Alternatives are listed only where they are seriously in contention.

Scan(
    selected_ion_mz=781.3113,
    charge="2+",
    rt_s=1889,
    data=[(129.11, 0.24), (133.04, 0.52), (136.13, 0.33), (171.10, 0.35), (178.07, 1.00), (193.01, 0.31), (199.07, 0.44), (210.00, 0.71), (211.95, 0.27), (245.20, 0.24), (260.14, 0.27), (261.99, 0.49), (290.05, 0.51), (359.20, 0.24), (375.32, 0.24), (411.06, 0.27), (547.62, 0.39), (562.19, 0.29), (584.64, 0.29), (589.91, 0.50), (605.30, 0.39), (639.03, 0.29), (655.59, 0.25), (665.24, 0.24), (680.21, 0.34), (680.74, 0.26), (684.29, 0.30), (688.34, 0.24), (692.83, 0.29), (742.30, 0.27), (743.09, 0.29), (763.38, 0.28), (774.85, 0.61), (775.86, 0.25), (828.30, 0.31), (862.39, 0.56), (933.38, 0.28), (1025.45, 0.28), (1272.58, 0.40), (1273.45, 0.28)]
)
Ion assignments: 260.14 y2 +IK, 375.32 y3 +D, 605.30 y5 +TE, 862.39 y8 +GAE, 1025.45 y9 +Y, 1272.58 y11 +SC(cam), 290.05 b2 +C(cam)E, 828.30 b7, 129.11 y1-H2O, 133.04 a1, 261.99 a2, 136.13 imm Y, 1273.45 y11 M+1
Call: C(cam)ESC(cam)YGAETEDIK 99%
Intensity explained: 34% | Cleavages seen: 7 of 12 | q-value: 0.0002 | Neutral mass: 1560.608 Da | Order not fixed by the main ion series: C1-E2, S3-C4, G6-A7, T9-E10, I12-K13

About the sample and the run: Enzyme: trypsin. Tandem mass spectra were obtained by HCD. Low-resolution MS/MS; allow 0.5 m/z on fragment masses.